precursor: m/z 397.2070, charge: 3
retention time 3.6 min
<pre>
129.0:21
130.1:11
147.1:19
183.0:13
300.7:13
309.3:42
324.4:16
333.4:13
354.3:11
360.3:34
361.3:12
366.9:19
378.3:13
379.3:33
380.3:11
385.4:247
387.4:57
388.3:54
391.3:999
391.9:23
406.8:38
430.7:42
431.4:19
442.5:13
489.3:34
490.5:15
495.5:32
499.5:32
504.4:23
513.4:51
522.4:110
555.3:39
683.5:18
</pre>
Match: EAEKDKEAAAK, 99%
Formula: C49H84N14O20 | Theoretical neutral mass: 1188.5986 Da | Matched intensity: 68% | Species: Butyrivibrio fibrisolvens | Neutral mass: 1188.599 Da
Identified fragments:
- 360.3: y(4)
- 489.3: y(5)
- 309.3: y(6)^2+
- 430.7: y(8)^2+
- 495.5: y(9)^2+
- 522.4: b(10)^2+
- 129.0: y(1)-H2O
- 555.3: b(5)-H2O
- 406.8: b(7)-H2O^2+
- 513.4: b(10)-H2O^2+
- 391.3: precursor-H2O^3+
- 361.3: y(4) M+1

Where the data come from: The sample: medium: YCFA medium. Proteolytic enzyme: trypsin. Precursors were fragmented using CID. MS2 resolution: low (0.5 m/z tolerance).